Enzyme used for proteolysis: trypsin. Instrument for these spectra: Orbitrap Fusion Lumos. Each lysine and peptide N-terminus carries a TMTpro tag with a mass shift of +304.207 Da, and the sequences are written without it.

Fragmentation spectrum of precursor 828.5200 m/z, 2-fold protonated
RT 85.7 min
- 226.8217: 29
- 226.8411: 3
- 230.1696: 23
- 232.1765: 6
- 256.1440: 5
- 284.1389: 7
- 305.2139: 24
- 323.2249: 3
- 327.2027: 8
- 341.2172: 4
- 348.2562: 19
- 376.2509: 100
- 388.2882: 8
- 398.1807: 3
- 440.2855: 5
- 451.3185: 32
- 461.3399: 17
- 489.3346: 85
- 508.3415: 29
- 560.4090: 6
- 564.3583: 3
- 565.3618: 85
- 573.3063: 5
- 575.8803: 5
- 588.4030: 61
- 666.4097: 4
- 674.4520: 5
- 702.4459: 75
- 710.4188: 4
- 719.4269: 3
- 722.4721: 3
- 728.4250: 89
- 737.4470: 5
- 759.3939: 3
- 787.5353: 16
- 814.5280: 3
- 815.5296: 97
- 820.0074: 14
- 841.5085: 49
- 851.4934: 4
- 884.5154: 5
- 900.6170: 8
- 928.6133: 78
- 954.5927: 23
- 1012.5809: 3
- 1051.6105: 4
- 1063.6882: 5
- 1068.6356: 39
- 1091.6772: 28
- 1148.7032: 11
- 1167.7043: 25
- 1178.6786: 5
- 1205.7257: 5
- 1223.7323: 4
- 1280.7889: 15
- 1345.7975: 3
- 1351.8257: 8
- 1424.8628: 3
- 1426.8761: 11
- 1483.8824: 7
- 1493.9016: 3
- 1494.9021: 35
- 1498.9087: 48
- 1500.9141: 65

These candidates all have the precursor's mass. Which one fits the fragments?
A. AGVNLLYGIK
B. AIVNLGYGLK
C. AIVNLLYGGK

Candidate C: AIVNLLYGGK. A count of matched b and y ions gives 4 for A, 12 for B and 18 for C.

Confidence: 99%
Identified fragments: 451.3185: y1; 508.3415: y2; 565.3618: y3; 728.4250: y4; 841.5085: y5; 954.5927: y6; 1068.6356: y7; 1167.7043: y8; 1280.7889: y9; 376.2509: b1; 489.3346: b2; 588.4030: b3; 702.4459: b4; 815.5296: b5; 928.6133: b6; 1091.6772: b7; 1148.7032: b8; 1205.7257: b9; 710.4188: y4-H2O; 1051.6105: y7-NH3; 348.2562: a1; 461.3399: a2; 560.4090: a3; 674.4520: a4; 787.5353: a5; 900.6170: a6; 1063.6882: a7; 820.0074: parent-NH3²⁺; 327.2027: int. IVN; 341.2172: int. NLL; 440.2855: int. IVNL; 305.2139: intact tag